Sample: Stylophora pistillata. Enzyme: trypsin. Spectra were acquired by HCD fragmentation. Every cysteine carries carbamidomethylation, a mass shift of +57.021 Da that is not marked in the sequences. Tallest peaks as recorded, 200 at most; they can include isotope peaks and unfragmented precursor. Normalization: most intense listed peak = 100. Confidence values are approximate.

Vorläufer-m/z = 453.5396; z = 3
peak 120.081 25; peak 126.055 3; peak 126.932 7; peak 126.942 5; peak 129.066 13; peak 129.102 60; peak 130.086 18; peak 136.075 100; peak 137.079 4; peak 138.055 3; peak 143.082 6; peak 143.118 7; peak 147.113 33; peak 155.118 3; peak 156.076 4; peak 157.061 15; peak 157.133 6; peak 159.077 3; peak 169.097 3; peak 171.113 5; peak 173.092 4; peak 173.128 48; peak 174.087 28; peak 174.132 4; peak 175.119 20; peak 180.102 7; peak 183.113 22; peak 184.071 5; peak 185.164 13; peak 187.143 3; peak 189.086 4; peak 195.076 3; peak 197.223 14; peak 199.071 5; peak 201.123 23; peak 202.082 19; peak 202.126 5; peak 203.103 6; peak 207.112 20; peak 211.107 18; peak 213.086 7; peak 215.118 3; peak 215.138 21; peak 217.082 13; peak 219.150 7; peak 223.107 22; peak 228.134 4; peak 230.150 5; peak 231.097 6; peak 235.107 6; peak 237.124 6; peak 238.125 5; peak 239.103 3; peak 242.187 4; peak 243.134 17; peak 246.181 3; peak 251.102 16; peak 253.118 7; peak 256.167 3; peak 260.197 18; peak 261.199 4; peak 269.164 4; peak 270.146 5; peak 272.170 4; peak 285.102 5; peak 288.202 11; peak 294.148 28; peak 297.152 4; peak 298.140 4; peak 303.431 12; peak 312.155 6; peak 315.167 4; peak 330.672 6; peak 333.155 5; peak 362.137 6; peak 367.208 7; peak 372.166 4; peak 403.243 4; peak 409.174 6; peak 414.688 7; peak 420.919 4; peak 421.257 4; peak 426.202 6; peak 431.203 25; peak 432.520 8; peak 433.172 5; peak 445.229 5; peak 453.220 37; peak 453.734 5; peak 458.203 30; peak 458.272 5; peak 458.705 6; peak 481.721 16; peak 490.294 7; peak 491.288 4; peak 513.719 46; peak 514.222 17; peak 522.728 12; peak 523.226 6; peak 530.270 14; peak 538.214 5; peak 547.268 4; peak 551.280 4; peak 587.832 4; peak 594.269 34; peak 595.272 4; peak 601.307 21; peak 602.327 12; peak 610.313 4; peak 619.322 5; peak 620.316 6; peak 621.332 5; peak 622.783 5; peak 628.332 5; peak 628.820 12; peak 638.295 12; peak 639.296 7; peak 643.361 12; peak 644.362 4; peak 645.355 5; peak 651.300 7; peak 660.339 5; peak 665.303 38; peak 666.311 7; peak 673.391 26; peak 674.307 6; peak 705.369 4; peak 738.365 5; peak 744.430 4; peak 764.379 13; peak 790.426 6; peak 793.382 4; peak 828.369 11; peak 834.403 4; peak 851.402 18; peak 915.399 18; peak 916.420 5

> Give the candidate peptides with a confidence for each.
* NSLESYAYHM(ox)K (0.99)

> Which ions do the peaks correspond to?
y1 at 147.113; y2 at 294.148; y3 at 431.203; y4 at 594.269; y5 at 665.303; y5++ at 333.155; y6 at 828.369; y6++ at 414.688; y7 at 915.399; y7++ at 458.203; y8++ at 522.728; y10++ at 622.783; b2 at 202.082; b3 at 315.167; y1-H2O at 129.102; y1-NH3 at 130.086; y2-CH4SO at 230.150; y3-CH4SO at 367.208; y4-CH4SO at 530.270; y5-CH4SO at 601.307; y7-CH4SO at 851.402; y8-H2O++ at 513.719; b2-H2O at 184.071; b3-H2O at 297.152; b3-NH3 at 298.140; b4-H2O at 426.202; a2 at 174.087; AYH internal at 372.166; immonium Y at 136.075; immonium Y M+1 at 137.079; y7++ M+1 at 458.705; y8-H2O++ M+1 at 514.222; y8++ M+1 at 523.226; y4 M+1 at 595.272; y5 M+1 at 666.311

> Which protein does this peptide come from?
Heat shock cognate 71 kDa protein (Hspa8, A0A2B4S907), residues 540 to 550.

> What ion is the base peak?
The ion immonium Y accounts for m/z 136.075: the immonium ion of tyrosine.

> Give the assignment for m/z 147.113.
Identity of m/z 147.113: y1 - the last residue (K), charge 1+.

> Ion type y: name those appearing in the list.
y1, y2, y3, y4, y5, y6, y7, y8 and y10.